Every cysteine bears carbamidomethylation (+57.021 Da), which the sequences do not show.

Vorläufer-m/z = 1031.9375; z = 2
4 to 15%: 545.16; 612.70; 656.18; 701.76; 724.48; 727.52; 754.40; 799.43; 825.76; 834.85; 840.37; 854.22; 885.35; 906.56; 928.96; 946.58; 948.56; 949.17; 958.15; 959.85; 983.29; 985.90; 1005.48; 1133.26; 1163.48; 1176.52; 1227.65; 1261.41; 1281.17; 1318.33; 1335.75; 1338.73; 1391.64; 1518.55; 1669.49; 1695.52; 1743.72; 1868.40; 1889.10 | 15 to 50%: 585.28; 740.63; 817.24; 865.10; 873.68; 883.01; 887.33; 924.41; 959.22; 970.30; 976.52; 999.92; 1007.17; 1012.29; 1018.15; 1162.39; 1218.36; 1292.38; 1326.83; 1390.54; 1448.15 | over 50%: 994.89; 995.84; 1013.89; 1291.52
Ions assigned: 545.16 is b(5), 585.28 is b(6)-17, 656.18 is b(7)-17, 724.48 is y(6), 754.40 is b(8)-18, 817.24 is y(14)^2+, 873.68 is y(15)^2+, 887.33 is y(7), 1162.39 is y(9), 1163.48 is y(9) M+1, 1176.52 is b(11), 1291.52 is y(10), 1292.38 is y(10) M+1, 1390.54 is y(11), 1391.64 is y(11) M+1, 1518.55 is y(13)
Match: DTTLNGAVEQM[+15.9949]YDEM[+15.9949]ASR, 99%
Calculated monoisotopic mass: 2061.8619 Da; Mass error: -0.7 ppm; Backbone bonds with an ion: 8 of 17

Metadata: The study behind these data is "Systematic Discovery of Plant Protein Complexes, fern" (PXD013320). The biological material was derived from Ceratopteris richardii. Conditions of this sample: run type: fraction series; material: frond extract; extract: native extract, size exclusion chromatography. Digested with trypsin. The peptides were measured on Orbitrap Fusion. MS2 resolution: low (0.5 m/z tolerance).